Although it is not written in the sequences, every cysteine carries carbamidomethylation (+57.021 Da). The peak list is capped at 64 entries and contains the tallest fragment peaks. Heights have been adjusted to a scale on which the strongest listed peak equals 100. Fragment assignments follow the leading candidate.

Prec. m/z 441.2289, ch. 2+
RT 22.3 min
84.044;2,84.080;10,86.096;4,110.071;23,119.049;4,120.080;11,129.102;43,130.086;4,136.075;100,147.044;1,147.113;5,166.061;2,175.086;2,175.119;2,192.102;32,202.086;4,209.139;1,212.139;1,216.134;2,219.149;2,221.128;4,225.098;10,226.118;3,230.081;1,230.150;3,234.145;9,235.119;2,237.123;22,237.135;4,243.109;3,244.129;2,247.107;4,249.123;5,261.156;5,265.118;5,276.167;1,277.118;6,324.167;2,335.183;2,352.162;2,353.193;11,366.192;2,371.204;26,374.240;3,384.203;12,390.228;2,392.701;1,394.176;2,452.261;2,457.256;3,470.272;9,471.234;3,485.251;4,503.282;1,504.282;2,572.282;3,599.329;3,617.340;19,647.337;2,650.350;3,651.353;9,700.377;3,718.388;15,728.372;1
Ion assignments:
- y1 +K, 147.113
- y2 +S, 234.145
- y3 +H, 371.204
- y4 +V, 470.272
- y5 +F, 617.340
- y6 +T, 718.388
- b2 +YT, 265.118
- y1-H2O, 129.102
- y1-NH3, 130.086
- y2-H2O, 216.134
- y3-H2O, 353.193
- y4-H2O, 452.261
- y5-H2O, 599.329
- y6-H2O, 700.377
- b2-H2O, 247.107
- b3-H2O, 394.176
- a2, 237.123
- VH-CO internal, 209.139
- TF-CO internal, 221.128
- HS internal, 225.098
- VH internal, 237.135
- TF internal, 249.123
- VHS internal, 324.167
- FVH internal, 384.203
- FVHS internal, 471.234
- TFVH internal, 485.251
- imm. K-NH3, 84.080
- imm. H, 110.071
- imm. F, 120.080
- imm. Y, 136.075
Call: YTFVHSK
Confidence in the match: confident
Other candidates: -
Modifications: none
Chemical formula: C42H60N10O11
Precursor mass error: -1.2 ppm
Bonds covered: 6 of 6
Measured neutral mass: 880.443 Da
Stretches of unproven order: none

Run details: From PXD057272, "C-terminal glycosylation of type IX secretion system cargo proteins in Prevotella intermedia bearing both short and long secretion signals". Origin (species): Prevotella intermedia ATCC 25611 = DSM 20706. The protein sample was treated with trypsin for digestion. Spectrometer: Orbitrap Fusion Lumos.